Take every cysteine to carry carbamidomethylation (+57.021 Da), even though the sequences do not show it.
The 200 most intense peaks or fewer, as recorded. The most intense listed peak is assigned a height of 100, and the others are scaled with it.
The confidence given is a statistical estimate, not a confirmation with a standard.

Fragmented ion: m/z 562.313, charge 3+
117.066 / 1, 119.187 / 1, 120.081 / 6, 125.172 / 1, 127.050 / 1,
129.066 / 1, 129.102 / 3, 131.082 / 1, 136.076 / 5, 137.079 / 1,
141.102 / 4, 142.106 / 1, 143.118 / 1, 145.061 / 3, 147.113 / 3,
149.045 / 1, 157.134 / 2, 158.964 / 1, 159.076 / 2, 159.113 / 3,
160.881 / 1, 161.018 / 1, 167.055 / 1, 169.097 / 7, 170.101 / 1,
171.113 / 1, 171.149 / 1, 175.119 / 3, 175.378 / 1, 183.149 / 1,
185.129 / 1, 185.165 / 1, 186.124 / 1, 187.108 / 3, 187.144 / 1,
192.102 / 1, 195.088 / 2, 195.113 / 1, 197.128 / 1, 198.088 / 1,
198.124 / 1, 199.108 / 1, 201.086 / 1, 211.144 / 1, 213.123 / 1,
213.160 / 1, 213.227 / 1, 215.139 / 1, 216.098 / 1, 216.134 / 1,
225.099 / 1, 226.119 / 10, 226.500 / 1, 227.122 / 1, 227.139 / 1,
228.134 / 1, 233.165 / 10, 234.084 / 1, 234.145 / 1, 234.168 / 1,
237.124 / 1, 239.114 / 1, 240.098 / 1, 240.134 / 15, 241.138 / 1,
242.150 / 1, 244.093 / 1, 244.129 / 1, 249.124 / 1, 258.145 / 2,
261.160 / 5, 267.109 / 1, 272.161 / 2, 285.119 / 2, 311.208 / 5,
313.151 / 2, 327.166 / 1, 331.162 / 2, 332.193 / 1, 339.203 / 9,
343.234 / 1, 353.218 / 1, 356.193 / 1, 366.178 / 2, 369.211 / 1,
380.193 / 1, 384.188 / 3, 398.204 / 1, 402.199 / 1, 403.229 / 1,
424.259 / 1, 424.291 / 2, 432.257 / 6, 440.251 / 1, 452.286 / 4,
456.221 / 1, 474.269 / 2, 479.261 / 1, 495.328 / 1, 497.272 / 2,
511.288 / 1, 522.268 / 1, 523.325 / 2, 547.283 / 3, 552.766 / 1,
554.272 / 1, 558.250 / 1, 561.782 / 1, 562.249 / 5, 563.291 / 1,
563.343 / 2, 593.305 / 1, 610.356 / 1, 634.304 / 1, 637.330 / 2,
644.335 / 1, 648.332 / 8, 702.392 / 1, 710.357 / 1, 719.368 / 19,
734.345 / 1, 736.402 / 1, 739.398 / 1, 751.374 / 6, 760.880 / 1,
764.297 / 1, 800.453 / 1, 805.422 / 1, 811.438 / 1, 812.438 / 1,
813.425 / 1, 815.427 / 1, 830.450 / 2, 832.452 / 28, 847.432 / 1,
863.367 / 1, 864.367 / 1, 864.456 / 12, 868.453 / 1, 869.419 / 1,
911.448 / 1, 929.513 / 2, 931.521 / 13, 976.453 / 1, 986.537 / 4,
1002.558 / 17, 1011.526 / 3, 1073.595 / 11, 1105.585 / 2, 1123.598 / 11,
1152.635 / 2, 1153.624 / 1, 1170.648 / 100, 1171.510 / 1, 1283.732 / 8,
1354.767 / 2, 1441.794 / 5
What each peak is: 1170.648 y11, 832.452 y7, 719.368 y6, 1002.558 y9, 240.134 internal PAA, 931.521 y8, 1073.595 y10, 226.119 b3-H2O, 339.203 internal PAAV, 648.332 y5, 1283.732 y12, 169.097 internal PA, 432.257 y3, 1441.794 y14, 141.102 internal PA-CO, 452.286 internal PAAVL, 384.188 b5-H2O, 187.108 internal SV, 159.113 internal SV-CO, 145.061 b2, 547.283 y4, 175.119 y1, 159.076 internal SA, 1152.635 y11-H2O, 272.161 internal SAI, 258.145 internal KE, 157.134 internal AI-CO, 497.272 b6-H2O, 523.325 internal PAAVLA, 1354.767 y13, 313.151 b4-H2O, 331.162 b4, 241.138 internal PAA M+1, 244.129 b3, 185.129 internal AI, 117.066 a2, 353.218 internal AIPA, 127.050 b2-H2O, 227.122 b3-H2O M+1, 131.082 internal SA-CO, 211.144 internal IP, 216.134 a3, 369.211 internal SAIP, 402.199 b5, 1153.624 y11-NH3, 170.101 internal PA M+1, 736.402 b9-H2O, 171.113 internal AV, 242.150 internal AAV, 143.118 internal AV-CO, 815.427 y7-NH3, 183.149 internal IP-CO, 213.160 internal VL, 185.165 internal VL-CO, 142.106 internal PA-CO M+1
ID: GSVSAIPAAVLATDKER [confident]
Modifications: none; Elemental formula: C72H125N21O25; Theoretical neutral mass: 1683.9155 Da; Matched intensity: 69%; Bond coverage: 14 of 16; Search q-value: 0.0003; From protein: Uncharacterized protein (NVIE_029910, A0A060HP49); Residues: 247-263; Species: Nitrososphaera viennensis; Neutral mass: 1683.917 Da

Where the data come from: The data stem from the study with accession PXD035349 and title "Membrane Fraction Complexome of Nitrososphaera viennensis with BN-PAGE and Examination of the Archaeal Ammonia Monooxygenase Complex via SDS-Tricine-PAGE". In terms of species, the sample is from Nitrososphaera viennensis EN76. Experimental condition: strain: EN76; material: membrane fraction; medium: freshwater medium with ammonium chloride and pyruvate; setting: continuous bioreactor culture; extract: n-dodecyl-beta-D-maltoside solubilised membrane proteins, gel bands. The proteins had been digested by trypsin. Spectrometer: Q Exactive HF. Multiply charged fragments may be listed at their singly charged m/z, since the data were charge-deconvoluted.